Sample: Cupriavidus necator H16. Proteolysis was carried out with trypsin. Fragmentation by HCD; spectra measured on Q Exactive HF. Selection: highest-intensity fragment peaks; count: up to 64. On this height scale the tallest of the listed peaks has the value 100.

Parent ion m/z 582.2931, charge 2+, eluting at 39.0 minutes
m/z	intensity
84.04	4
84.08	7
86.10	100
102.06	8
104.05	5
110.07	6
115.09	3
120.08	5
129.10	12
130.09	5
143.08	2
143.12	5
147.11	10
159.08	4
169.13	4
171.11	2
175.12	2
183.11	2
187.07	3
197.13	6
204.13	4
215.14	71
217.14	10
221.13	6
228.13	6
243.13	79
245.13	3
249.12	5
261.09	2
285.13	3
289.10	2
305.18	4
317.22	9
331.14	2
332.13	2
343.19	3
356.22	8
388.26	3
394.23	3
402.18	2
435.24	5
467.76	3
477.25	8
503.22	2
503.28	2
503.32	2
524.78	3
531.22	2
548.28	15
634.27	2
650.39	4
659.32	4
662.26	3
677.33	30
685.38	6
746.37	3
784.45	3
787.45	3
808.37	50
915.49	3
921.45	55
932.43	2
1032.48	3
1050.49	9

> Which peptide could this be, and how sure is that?
LEIMEAC[+57.0215]GIK 0.99

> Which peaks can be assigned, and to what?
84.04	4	E-H2O immonium
84.08	7	K-NH3 immonium
86.10	100	L/I immonium
102.06	8	E immonium
104.05	5	M immonium
110.07	6	?
115.09	3	?
120.08	5	?
129.10	12	y1-H2O
130.09	5	y1-NH3
143.08	2	?
143.12	5	int. GI-CO
147.11	10	y1
159.08	4	?
169.13	4	?
171.11	2	int. GI
175.12	2	?
183.11	2	?
187.07	3	?
197.13	6	?
204.13	4	?
215.14	71	a2
217.14	10	int. IM-CO
221.13	6	?
228.13	6	?
243.13	79	b2
245.13	3	int. IM
249.12	5	?
261.09	2	int. ME
285.13	3	?
289.10	2	int. AC[+57.0215]G
305.18	4	?
317.22	9	y3
331.14	2	int. C[+57.0215]GI
332.13	2	int. MEA
343.19	3	?
356.22	8	b3
388.26	3	?
394.23	3	?
402.18	2	int. AC[+57.0215]GI
435.24	5	?
467.76	3	?
477.25	8	y4
503.22	2	?
503.28	2	?
503.32	2	?
524.78	3	?
531.22	2	?
548.28	15	y5
634.27	2	?
650.39	4	?
659.32	4	y6-H2O
662.26	3	?
677.33	30	y6
685.38	6	?
746.37	3	?
784.45	3	?
787.45	3	?
808.37	50	y7
915.49	3	?
921.45	55	y8
932.43	2	?
1032.48	3	y9-H2O
1050.49	9	y9
Apparently also in the isolation window: INFHFVVTGK (2+), giving y2 204.13, b2 228.13, y3 305.18, y5 503.32, y6 650.39, y7 787.45